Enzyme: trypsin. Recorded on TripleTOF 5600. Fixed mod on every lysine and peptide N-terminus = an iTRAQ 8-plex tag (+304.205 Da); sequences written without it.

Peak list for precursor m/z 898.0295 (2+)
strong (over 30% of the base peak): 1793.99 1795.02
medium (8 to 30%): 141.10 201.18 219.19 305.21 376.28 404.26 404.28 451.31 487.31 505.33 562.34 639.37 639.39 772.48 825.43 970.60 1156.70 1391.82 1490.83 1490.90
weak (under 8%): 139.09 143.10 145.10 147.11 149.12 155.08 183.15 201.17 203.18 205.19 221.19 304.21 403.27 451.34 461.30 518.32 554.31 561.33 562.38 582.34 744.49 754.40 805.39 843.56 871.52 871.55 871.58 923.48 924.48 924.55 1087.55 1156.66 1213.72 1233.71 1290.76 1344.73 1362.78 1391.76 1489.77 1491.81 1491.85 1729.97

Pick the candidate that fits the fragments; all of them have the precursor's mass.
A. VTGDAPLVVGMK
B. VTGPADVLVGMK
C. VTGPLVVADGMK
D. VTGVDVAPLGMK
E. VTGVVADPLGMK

It is C, VTGPLVVADGMK. Matched b and y ion counts: 12 for A, 12 for B, 18 for C, 12 for D and 12 for E.

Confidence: high
What each peak is: 1795.02 = parent | 404.28 = b1 | 639.39 = y3 | 505.33 = b2 | 772.48 = b5 | 825.43 = y5 | 305.21 = whole tag | 451.31 = y1 | 970.60 = b7 | 1156.70 = b9 | 376.28 = a1 | 487.31 = b2-H2O | 562.34 = b3 | 1233.71 = y9 | 1290.76 = y10 | 744.49 = a5 | 1344.73 = b11 | 754.40 = y4 | 871.55 = b6 | 924.48 = y6 | 1391.76 = y11 | 582.34 = y2 | 843.56 = a6 | 1213.72 = b10